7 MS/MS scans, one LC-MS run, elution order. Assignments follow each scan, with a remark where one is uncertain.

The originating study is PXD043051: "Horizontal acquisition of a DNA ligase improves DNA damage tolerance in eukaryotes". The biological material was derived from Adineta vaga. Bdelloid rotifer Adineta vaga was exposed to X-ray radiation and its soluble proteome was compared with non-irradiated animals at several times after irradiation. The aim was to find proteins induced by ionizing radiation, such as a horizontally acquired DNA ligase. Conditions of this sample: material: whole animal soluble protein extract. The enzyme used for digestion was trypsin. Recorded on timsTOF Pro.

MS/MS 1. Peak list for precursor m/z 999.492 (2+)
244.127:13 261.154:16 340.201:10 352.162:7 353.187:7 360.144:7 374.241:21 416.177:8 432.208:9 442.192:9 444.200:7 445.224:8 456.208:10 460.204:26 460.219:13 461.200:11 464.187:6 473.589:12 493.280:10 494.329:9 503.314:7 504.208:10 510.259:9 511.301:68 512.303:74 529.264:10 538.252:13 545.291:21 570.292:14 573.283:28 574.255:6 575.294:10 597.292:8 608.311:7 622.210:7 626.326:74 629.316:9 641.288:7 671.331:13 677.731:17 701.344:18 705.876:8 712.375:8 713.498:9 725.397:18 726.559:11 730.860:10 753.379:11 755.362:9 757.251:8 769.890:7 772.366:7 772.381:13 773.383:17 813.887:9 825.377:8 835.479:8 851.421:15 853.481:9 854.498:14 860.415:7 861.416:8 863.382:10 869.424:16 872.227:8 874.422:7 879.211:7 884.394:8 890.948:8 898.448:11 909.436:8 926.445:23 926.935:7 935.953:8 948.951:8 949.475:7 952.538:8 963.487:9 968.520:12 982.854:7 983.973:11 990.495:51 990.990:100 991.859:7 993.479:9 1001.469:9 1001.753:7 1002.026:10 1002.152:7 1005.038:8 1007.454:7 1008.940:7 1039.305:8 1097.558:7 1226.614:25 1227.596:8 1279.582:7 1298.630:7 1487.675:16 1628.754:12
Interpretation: TTEQLQAEEDKVN[Deamidated]HLNK
Assignment confidence: near certain
Alternatives: nothing close
Intensity explained: 48%
Bond coverage: 15 of 16
Measured neutral mass: 1996.969 Da
Order not shown by the fragments: E3-Q4
Peak assignments: 244.127 (y2-NH3); 261.154 (y2); 352.162 (int(VN[Deamidated]H)); 374.241 (y3); 432.208 (a4); 442.192 (b4-H2O); 460.204 (b4); 511.301 (y4); 545.291 (a5); 573.283 (b5); 626.326 (y5); 701.344 (b6); 725.397 (y6); 755.362 (b7-NH3); 769.890 (y13++); 772.381 (b7); 853.481 (y7); 860.415 (b15-H2O++); 869.424 (b15++); 884.394 (b8-NH3); 898.448 (y15++); 926.445 (b16++); 948.951 (y16++); 968.520 (y8); 990.495 (prec-H2O++); 990.990 (prec-NH3++); 1097.558 (y9); 1226.614 (y10); 1487.675 (b13)

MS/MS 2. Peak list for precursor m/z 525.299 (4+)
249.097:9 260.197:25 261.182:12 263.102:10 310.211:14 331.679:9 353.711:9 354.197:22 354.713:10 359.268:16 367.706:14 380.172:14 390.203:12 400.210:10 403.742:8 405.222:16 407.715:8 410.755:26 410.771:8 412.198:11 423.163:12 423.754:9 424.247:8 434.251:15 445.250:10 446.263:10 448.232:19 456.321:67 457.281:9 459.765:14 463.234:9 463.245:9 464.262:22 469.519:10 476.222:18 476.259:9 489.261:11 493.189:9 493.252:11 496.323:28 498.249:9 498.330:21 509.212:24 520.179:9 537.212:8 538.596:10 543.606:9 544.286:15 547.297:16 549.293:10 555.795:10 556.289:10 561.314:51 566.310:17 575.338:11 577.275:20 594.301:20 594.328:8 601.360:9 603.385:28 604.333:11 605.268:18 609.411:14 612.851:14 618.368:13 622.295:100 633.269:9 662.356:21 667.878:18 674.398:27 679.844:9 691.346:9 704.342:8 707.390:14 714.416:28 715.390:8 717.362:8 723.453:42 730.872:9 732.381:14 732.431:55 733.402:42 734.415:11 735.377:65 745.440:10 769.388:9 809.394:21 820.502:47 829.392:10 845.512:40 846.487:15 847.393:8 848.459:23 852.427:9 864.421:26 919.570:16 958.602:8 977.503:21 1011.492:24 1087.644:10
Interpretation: no reliable match
Measured neutral mass: 2097.167 Da

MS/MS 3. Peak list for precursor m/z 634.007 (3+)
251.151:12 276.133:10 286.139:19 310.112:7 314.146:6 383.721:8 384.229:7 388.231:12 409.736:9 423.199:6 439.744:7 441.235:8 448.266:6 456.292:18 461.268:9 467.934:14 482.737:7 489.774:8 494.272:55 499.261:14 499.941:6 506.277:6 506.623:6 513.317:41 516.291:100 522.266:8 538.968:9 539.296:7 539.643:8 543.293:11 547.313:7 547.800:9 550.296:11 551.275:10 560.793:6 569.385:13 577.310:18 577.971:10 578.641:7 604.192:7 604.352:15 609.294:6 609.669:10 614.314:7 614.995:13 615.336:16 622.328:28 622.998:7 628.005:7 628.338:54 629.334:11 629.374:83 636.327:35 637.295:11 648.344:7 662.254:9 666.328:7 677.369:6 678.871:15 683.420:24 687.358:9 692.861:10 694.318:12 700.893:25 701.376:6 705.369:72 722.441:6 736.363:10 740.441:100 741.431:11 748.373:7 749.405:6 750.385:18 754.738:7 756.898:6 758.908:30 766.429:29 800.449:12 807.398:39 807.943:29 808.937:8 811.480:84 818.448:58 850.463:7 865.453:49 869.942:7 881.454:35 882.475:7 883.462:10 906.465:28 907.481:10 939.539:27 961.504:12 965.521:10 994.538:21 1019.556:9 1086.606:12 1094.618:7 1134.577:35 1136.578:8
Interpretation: GLDVDH[Carbamidomethyl]LVIDHIQVNR
Assignment confidence: likely
Alternatives: nothing close
Measured neutral mass: 1898.999 Da
Peak assignments: 286.139 (b3); 383.721 (y6++); 388.231 (y3); 423.199 (int(DH[Carbamidomethyl]L)); 441.235 (y7++); 499.261 (y4-NH3); 516.291 (y4); 522.266 (int(VDH[Carbamidomethyl]L)); 547.313 (y9++); 628.005 (prec-H2O+++); 628.338 (prec-NH3+++); 629.374 (y5); 636.327 (b11++); 692.861 (b12++); 694.318 (b6); 700.893 (y11++); 748.373 (b13-NH3++); 749.405 (y6-NH3); 756.898 (b13++); 766.429 (y6); 807.398 (b7); 807.943 (y13++); 865.453 (y14++); 881.454 (y7); 906.465 (b8); 994.538 (y8); 1019.556 (b9); 1134.577 (b10)

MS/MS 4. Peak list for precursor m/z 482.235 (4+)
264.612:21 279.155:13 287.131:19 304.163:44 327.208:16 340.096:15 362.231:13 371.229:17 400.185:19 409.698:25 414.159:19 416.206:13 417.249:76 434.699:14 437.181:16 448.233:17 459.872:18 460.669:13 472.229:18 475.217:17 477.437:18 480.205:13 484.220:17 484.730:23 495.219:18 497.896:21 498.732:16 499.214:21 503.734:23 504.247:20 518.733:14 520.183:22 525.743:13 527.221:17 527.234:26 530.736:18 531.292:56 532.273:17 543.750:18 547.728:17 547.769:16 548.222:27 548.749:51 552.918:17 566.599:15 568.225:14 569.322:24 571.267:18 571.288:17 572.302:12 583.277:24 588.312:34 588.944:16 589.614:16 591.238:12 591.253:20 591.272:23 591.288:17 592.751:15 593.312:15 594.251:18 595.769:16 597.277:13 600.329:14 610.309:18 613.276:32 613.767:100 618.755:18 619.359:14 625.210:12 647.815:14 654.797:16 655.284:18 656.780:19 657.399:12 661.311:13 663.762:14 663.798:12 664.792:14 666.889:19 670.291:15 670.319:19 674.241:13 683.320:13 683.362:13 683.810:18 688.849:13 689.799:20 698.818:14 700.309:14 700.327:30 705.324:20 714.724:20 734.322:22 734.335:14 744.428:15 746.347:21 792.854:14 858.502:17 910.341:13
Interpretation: TKLEQTLDELEGNLER with a calcium ion in place of two protons (+37.947 Da); the site is not settled
Assignment confidence: toss-up
Alternatives: TKLEQTLDEIEGNLER + a calcium ion in place of two protons (+37.947 Da) (site open) (toss-up)
Measured neutral mass: 1924.911 Da
Peak assignments under the best match: 287.131 (y2-NH3); 304.163 (y2); 371.229 (int(KLE)); 417.249 (y3); 499.214 (y8++); 531.292 (y4); 547.728 (y9-H2O++); 548.222 (y9-NH3++); 548.749 (b9++); 571.288 (y5-NH3); 588.312 (y5); 600.329 (b5); 613.276 (y10++); 654.797 (y11-H2O++); 655.284 (y11-NH3++); 663.798 (y11++); 689.799 (b12-NH3++); 700.327 (y6-NH3); 746.347 (b13-H2O++)

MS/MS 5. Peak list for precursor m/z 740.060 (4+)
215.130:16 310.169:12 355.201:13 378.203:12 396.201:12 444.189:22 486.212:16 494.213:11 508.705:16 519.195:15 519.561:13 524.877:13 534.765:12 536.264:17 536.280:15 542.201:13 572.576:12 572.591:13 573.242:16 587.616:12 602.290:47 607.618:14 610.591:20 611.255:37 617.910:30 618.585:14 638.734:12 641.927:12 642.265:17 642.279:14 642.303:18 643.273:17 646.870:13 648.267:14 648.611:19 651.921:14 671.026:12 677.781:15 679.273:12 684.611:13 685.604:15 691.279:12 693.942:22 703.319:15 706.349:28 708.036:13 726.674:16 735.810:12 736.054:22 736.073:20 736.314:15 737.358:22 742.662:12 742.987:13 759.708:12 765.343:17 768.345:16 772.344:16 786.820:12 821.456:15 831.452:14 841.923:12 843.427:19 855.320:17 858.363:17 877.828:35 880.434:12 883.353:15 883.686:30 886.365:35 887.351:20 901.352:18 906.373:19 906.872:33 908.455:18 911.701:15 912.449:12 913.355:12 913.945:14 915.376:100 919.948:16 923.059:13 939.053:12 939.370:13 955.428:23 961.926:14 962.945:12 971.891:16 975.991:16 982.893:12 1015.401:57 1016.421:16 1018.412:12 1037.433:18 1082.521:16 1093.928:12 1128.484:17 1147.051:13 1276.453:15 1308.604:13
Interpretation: KPEDWDDEIDGTWEPPMIDNPEYK, carrying a calcium ion in place of two protons (+37.947 Da) at an undetermined site
Assignment confidence: toss-up
Alternatives: nothing close
Measured neutral mass: 2956.211 Da
Peak assignments: 355.201 (b3); 536.264 (y4); 602.290 (y10++); 708.036 (y23++++); 735.810 (prec-NH3++++); 736.054 (prec-NH3++++ isotope); 765.343 (y6); 858.363 (a7); 877.828 (b14++); 886.365 (b7); 906.373 (y15-H2O++); 906.872 (y15-NH3++); 915.376 (y15++); 1015.401 (b8); 1128.484 (b9)

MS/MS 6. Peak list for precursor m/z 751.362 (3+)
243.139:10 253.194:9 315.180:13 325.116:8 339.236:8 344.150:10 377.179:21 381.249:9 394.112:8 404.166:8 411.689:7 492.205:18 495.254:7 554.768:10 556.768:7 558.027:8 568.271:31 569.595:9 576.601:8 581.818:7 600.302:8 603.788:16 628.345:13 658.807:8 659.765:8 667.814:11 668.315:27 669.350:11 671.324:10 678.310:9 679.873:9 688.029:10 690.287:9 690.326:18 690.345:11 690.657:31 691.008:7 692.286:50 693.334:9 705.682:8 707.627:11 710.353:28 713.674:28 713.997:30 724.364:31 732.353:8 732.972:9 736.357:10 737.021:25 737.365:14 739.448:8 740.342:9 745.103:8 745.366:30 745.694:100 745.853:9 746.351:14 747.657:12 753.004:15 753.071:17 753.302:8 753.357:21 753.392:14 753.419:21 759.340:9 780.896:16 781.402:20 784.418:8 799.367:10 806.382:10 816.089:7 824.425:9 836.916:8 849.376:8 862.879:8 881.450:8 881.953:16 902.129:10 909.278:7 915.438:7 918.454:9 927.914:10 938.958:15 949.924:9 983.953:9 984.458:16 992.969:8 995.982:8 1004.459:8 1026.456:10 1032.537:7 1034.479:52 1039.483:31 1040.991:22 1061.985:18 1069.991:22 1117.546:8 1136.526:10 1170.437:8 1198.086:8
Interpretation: IATLEQQLAEAQLIAEDSDR, carrying a calcium ion in place of two protons (+37.947 Da) at an undetermined site
Assignment confidence: very likely
Alternatives: nothing close
Measured neutral mass: 2251.064 Da
Peak assignments: 377.179 (y3); 381.249 (b4-H2O); 492.205 (y4); 692.286 (y6); 745.366 (prec-H2O+++); 745.694 (prec-NH3+++); 784.418 (b7); 862.879 (y15++); 918.454 (y8); 983.953 (y17++); 984.458 (y17++ isotope); 1034.479 (y18++); 1069.991 (y19++); 1117.546 (y10)

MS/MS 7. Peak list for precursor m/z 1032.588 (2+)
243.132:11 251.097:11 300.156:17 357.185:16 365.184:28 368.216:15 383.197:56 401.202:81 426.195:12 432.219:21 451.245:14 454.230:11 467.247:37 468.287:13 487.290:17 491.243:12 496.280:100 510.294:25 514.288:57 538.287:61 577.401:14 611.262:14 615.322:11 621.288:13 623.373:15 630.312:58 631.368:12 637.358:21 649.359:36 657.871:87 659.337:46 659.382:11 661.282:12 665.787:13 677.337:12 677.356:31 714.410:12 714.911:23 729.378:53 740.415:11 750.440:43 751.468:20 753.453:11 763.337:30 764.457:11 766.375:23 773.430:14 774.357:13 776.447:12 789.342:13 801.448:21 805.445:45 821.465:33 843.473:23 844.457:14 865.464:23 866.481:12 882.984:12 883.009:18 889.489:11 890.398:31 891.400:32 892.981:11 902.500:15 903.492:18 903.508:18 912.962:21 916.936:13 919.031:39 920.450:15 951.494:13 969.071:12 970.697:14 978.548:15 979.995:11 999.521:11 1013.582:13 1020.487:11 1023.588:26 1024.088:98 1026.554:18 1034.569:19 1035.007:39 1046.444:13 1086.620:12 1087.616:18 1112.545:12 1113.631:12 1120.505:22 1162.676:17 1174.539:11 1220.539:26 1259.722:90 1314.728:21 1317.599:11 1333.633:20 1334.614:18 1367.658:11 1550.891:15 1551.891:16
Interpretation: none found
Measured neutral mass: 2063.161 Da